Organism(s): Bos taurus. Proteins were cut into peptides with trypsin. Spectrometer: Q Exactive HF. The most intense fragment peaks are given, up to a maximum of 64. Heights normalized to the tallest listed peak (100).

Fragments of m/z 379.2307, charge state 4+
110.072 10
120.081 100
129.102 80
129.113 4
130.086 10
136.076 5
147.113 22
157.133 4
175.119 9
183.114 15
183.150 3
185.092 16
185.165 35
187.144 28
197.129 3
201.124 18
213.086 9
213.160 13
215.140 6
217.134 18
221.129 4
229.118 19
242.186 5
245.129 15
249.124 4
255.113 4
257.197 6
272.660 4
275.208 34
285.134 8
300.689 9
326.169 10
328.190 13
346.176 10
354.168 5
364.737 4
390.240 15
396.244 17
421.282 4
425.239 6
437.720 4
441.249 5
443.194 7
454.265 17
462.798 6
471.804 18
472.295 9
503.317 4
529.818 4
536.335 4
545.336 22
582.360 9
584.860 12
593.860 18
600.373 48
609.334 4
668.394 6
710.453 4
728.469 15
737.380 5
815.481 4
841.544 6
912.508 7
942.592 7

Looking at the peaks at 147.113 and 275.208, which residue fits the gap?
Gap: 128.095 | Match: lysine (K) | Residue mass: 128.095

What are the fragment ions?
m/z 147.113: y1
m/z 275.208: y2
m/z 390.240: y3
m/z 503.317: y4
m/z 600.373: y5
m/z 300.689: y5++
m/z 728.469: y6
m/z 364.737: y6++
m/z 841.544: y7
m/z 421.282: y7++
m/z 942.592: y8
m/z 471.804: y8++
m/z 545.336: y9++
m/z 593.860: y10++
m/z 396.244: y10+++
m/z 213.160: b2
m/z 328.190: b3
m/z 425.239: b4
m/z 129.102: y1-H2O
m/z 130.086: y1-NH3
m/z 257.197: y2-H2O
m/z 582.360: y5-H2O
m/z 710.453: y6-H2O
m/z 462.798: y8-H2O++
m/z 536.335: y9-H2O++
m/z 584.860: y10-H2O++
m/z 185.165: a2
m/z 185.092: int(DP-CO)
m/z 187.144: int(TI-CO)
m/z 197.129: int(TI-H2O)
m/z 201.124: int(LD-CO)
m/z 213.086: int(DP)
m/z 215.140: int(TI)
m/z 217.134: int(PF-CO)
m/z 221.129: int(FT-CO)
m/z 229.118: int(LD)
m/z 242.186: int(IK)
m/z 245.129: int(PF)
m/z 249.124: int(FT)
m/z 326.169: int(LDP)
m/z 346.176: int(PFT)
m/z 454.265: int(KPLD)
m/z 120.081: imm(F)

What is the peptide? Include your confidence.
VLDPFTIKPLDKK
Certainty: 0.99
Not ruled out: none found

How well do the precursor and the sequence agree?
Theoretical m/z = 379.2302, thus error = +1.4 ppm.

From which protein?
Transketolase (TKT, Q6B855), residues 531 to 543.